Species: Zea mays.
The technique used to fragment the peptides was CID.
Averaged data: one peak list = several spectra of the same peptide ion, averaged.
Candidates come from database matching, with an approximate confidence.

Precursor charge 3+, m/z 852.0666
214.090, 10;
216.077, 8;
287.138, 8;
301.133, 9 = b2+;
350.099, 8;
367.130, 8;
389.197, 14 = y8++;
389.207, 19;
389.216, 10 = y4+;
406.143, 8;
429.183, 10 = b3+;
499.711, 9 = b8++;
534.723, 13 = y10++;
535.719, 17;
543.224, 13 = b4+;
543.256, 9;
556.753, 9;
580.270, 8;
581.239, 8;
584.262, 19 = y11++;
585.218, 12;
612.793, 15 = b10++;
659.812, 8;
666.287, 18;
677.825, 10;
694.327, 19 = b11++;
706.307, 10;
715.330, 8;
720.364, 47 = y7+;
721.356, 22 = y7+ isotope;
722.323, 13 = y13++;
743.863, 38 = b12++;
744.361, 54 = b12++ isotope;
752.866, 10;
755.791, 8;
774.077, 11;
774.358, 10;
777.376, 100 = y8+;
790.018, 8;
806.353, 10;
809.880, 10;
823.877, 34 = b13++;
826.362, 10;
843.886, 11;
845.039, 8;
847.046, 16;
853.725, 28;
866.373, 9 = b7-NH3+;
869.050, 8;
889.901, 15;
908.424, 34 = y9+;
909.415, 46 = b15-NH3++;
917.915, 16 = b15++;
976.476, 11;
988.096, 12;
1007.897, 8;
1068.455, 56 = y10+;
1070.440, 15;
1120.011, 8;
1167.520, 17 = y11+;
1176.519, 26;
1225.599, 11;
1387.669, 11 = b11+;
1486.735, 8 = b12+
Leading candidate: WNQNPDKDILYVC[+57.0215]MGPSFNAGK (99%)
Matched intensity: 59% | Bond coverage: 12 of 21 | Stretches of unproven order: W1-N2, P5-D8, P16-F18, N19-K22